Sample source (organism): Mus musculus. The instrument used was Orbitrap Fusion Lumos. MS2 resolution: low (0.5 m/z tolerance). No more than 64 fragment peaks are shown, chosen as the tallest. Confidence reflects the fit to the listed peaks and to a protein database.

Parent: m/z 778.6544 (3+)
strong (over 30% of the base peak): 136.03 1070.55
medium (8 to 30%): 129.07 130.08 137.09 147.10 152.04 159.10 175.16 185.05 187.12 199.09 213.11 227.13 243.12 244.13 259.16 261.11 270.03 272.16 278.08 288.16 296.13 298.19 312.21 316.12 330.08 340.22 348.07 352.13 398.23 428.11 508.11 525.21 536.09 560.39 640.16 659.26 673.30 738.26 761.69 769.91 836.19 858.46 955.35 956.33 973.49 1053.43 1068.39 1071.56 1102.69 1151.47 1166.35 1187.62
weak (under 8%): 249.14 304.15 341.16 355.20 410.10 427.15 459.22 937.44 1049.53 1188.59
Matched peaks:
  175.16 y1 +R
  152.04 y2(2+) +Q
  459.22 y4 +VG
  560.39 y5 +T
  673.30 y6 +I
  858.46 y8 +GQ
  973.49 y9 +D
  1070.55 y10 +P
  536.09 y10(2+)
  272.16 b2 +RD
  836.19 b6
  508.11 b4-98
  312.21 b5-98(2+)
  738.26 b6-98
  129.07 a1
  159.10 imm W
  1071.56 y10 iso1
Matches: {"RDS(+79.97)S(+79.97)DDWEIPDGQITVGQR": 0.99}
Mods: phosphorylation on S3 and phosphorylation on S4 | Monoisotopic mass: 2332.9363 Da | Protein: Serine/threonine-protein kinase B-raf (Braf, P28028) | Residues: 429-447 | Organism: Mus musculus